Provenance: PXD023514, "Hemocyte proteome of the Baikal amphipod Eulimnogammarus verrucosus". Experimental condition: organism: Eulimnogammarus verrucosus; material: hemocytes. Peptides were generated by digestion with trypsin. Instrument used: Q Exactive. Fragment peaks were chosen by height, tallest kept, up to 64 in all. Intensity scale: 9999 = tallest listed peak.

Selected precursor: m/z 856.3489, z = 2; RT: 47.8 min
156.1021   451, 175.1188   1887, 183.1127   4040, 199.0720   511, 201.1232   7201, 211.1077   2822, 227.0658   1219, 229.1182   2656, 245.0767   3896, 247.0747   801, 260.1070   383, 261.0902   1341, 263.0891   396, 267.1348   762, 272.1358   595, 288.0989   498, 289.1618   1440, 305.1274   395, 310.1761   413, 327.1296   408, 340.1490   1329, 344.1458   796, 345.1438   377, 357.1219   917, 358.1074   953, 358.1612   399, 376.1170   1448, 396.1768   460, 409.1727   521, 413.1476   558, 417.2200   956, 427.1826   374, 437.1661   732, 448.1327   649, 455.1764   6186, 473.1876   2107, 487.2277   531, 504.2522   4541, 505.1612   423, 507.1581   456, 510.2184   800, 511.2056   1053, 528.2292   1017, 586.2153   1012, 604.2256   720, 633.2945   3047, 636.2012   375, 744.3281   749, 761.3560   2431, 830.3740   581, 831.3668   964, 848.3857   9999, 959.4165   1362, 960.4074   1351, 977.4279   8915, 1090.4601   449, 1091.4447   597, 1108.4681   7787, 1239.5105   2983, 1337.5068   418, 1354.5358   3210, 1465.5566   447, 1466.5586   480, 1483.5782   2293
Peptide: EVEDMM(+15.99)EAQESQNR
Certainty: 99%
Competing matches: none
Modified residues: oxidation on M6 | Formula: C65H106N20O30S2 | Calculated mass: 1710.6825 Da | Matched intensity: 62% | Bonds covered: 10 of 13 | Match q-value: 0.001 | Precursor neutral mass: 1710.683 Da | Order taken from the database: E1-V2, M6-A8
Labelled peaks:
  175.12 y1
  289.16 y2
  417.22 y3
  504.25 y4
  633.29 y5
  761.36 y6
  1108.47 y9
  1239.51 y10
  1354.54 y11
  1483.58 y12
  229.12 b2
  358.16 b3
  473.19 b4
  604.23 b5
  272.14 y2-NH3
  487.23 y4-NH3
  744.33 y6-NH3
  1090.46 y9-H2O
  1091.44 y9-NH3
  1337.51 y11-NH3
  1465.56 y12-H2O
  1466.56 y12-NH3
  211.11 b2-H2O
  340.15 b3-H2O
  455.18 b4-H2O
  586.22 b5-H2O
  201.12 a2
  227.07 internal ED-H2O
  245.08 internal ED
  247.07 internal DM
  344.15 internal VED
  358.11 internal EDM-H2O
  376.12 internal EDM